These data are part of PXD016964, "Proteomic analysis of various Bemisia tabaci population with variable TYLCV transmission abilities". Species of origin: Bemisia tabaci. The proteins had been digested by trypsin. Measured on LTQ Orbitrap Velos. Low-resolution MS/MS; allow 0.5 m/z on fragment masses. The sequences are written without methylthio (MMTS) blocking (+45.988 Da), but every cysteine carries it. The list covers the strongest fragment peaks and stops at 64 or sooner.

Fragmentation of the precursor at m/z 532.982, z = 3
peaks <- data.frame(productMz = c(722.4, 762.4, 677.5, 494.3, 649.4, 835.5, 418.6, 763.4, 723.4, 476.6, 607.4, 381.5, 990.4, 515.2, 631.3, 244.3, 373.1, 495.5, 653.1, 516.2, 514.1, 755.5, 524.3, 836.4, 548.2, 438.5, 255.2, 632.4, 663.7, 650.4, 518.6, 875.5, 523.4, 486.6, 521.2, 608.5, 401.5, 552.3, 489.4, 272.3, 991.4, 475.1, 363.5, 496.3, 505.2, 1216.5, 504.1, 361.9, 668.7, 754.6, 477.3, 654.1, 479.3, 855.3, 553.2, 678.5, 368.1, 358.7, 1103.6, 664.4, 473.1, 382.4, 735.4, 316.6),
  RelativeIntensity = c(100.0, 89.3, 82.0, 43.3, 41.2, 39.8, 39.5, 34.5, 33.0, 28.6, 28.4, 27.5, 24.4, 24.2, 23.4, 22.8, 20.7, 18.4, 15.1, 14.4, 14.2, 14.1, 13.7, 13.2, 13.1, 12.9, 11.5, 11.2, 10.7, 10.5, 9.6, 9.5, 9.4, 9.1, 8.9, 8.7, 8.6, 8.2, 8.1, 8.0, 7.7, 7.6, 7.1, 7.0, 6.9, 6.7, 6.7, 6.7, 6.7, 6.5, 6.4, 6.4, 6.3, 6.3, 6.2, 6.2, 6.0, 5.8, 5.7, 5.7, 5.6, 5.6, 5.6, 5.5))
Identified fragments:
244.3	y2 +PK
494.3	y4 +LH
607.4	y5 +L
722.4	y6 +D
361.9	y6^2
835.5	y7 +L
418.6	y7^2
548.2	b4
649.4	b5 +T
762.4	b6 +L
381.5	b6^2
875.5	b7 +L
438.5	b7^2
990.4	b8 +D
496.3	b8^2
1103.6	b9 +L
552.3	b9^2
677.5	b11^2 +LH
477.3	y4-NH3
631.3	b5-H2O
495.5	y4 iso1
608.5	y5 iso1
632.4	b5-H2O iso1
650.4	b5 iso1
723.4	y6 iso1
763.4	b6 iso1
836.4	y7 iso1
991.4	b8 iso1
Potential peptides:
1) RMIFTLLDLLHPK (99%)
Modifications: none; Elemental formula: C75H125N19O17S; Share of listed intensity explained: 69%; Backbone bonds with an ion: 7 of 12; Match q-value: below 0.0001; Residues the ladder does not order: R1-F4, L10-H11, P12-K13